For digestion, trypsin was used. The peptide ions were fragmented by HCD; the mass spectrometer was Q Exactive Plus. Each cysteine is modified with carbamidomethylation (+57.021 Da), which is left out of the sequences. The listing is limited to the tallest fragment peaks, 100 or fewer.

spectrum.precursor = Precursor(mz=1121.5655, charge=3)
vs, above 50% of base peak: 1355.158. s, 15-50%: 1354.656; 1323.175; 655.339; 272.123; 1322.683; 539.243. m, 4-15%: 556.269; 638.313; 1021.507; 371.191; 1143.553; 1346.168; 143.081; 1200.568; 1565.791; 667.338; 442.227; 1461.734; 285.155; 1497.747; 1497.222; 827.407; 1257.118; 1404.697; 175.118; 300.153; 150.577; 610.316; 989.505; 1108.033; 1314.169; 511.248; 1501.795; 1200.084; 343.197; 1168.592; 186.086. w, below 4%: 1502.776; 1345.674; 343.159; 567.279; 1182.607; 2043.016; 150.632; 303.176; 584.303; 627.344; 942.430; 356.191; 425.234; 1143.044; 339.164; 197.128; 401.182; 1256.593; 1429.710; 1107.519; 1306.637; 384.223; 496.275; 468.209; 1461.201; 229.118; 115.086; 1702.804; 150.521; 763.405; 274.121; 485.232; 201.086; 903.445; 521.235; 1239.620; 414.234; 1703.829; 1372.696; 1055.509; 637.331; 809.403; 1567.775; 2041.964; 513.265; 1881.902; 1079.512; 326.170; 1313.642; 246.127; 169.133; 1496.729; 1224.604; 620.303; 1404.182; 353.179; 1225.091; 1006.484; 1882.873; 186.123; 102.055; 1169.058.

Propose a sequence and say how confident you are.
AAEVANVPVINAGDGPGQHPTQALLDM[Oxidation]YTIQR - confident

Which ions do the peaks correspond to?
175.118: y1, 303.176: y2, 827.407: y6, 942.430: y7, 1055.509: y8, 1168.592: y9, 1239.620: y10, 1565.791: y13, 1021.507: y18++, 1107.519: y20++, 1143.044: y21++, 1200.084: y22++, 1256.593: y23++, 1354.656: y25++, 1404.182: y26++, 1496.729: y28++, 143.081: b2, 272.123: b3, 371.191: b4, 442.227: b5, 556.269: b6, 655.339: b7, 763.405: y6-CH4SO, 809.403: y6-H2O, 1501.795: y13-CH4SO, 989.505: y18-CH4SO++, 1224.604: y23-CH4SO++, 1345.674: y25-H2O++, 1346.168: y25-NH3++, 353.179: b4-H2O, 539.243: b6-NH3, 637.331: b7-H2O, 638.313: b7-NH3, 115.086: a2, 343.197: a4, 414.234: a5, 627.344: a7, 285.155: VAN internal, 300.153: AEV internal, 356.191: INAG internal, 384.223: VANV internal, 102.055: imm E, 1355.158: y25++ isotope